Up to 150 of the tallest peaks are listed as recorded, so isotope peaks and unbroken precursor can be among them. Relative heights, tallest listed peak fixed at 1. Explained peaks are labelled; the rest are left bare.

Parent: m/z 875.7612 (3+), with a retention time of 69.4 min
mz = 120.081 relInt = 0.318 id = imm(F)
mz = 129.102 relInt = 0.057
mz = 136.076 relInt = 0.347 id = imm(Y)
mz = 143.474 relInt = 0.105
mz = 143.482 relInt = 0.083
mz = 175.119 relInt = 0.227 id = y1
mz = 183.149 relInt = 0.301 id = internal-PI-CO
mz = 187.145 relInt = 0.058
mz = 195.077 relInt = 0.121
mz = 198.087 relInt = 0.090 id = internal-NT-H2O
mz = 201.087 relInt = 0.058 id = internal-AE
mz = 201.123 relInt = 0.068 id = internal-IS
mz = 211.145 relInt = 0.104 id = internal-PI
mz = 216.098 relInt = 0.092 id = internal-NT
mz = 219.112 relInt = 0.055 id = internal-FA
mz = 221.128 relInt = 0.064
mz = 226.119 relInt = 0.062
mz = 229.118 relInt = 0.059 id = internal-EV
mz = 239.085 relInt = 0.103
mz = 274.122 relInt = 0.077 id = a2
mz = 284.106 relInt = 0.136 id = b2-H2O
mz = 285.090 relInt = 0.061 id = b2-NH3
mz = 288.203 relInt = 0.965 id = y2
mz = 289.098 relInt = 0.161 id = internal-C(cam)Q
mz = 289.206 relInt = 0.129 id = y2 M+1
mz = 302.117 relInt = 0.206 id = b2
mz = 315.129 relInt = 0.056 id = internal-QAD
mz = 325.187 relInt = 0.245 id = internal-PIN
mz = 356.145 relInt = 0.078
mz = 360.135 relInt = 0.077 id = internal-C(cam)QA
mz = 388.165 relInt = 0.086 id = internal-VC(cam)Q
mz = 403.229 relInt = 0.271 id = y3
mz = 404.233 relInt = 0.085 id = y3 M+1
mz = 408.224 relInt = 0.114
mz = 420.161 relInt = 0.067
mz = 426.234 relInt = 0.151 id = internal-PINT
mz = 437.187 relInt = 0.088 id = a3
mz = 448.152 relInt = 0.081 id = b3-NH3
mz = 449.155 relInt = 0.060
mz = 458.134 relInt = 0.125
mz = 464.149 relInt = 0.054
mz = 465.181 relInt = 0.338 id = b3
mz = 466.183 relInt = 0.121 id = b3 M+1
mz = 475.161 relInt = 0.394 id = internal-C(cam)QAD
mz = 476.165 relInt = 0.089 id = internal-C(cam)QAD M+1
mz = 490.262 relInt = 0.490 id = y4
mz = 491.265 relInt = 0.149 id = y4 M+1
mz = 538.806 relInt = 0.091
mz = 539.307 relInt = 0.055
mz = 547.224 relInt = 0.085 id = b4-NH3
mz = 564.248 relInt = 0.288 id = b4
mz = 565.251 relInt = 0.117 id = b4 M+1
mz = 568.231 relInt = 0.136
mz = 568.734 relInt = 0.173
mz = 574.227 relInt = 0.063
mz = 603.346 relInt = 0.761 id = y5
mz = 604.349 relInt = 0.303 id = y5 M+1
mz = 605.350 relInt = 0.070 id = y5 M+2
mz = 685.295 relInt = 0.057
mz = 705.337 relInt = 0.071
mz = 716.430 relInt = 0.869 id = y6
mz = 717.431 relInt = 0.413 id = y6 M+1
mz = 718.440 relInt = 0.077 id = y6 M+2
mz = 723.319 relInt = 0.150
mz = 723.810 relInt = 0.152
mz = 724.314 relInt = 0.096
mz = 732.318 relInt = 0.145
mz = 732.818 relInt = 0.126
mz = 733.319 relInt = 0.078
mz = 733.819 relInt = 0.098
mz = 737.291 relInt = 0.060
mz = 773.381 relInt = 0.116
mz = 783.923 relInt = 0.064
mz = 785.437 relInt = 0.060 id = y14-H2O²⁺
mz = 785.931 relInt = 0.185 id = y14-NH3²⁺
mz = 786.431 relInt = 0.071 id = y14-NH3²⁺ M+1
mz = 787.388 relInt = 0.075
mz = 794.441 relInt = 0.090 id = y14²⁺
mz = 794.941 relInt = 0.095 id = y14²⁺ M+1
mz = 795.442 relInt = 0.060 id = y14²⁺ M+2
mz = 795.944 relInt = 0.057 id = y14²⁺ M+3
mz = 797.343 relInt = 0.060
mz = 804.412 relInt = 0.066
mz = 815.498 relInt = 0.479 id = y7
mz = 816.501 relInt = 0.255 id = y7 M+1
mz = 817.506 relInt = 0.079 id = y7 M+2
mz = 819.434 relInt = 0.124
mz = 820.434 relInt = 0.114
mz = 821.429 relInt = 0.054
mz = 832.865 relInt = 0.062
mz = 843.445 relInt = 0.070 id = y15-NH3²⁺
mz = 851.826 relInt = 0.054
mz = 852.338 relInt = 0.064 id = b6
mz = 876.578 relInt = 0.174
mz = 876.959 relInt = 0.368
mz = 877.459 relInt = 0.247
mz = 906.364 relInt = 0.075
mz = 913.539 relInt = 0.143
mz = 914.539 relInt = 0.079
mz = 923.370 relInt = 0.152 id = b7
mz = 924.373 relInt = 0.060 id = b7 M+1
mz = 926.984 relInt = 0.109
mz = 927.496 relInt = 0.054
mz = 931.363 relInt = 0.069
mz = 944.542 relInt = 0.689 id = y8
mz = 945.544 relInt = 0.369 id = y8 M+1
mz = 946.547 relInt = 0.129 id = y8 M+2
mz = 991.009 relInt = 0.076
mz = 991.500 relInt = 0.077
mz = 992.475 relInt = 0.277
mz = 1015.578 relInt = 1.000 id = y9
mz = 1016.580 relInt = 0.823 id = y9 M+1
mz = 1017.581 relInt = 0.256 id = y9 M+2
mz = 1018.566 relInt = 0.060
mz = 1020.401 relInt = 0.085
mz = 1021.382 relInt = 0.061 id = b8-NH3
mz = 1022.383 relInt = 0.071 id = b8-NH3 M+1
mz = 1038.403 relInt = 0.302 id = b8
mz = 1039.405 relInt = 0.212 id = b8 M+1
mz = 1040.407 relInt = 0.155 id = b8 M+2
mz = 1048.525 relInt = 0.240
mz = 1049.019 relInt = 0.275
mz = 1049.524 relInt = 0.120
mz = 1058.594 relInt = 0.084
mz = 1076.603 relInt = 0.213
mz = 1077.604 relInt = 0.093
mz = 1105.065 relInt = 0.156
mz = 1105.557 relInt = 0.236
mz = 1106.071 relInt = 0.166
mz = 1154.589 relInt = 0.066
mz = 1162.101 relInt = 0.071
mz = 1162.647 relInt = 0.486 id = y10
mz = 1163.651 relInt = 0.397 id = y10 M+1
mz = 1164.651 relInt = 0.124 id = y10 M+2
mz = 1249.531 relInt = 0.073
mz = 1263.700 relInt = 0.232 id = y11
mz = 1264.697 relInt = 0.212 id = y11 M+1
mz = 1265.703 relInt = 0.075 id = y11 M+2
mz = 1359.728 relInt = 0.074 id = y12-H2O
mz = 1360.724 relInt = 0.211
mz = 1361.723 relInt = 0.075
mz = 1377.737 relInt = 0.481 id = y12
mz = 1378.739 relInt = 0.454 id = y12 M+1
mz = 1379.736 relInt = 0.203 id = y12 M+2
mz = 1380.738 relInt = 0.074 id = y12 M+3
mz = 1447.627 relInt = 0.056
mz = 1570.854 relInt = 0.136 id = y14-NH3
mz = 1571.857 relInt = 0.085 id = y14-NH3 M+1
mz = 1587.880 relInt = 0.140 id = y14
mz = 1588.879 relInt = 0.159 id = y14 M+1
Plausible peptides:
  (ac)-QMYVC(cam)QADPINTFAEVLISDLR (prob. 0.50)

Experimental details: Source organism: Caenorhabditis elegans. Conditions of this sample: treatment: BS3 cross-linking; dose: 0.5 mM BS3; extract: in-gel trypsin digest of cross-linked bands. Protein cleavage by trypsin. The experiment used Orbitrap Ascend as its mass spectrometer.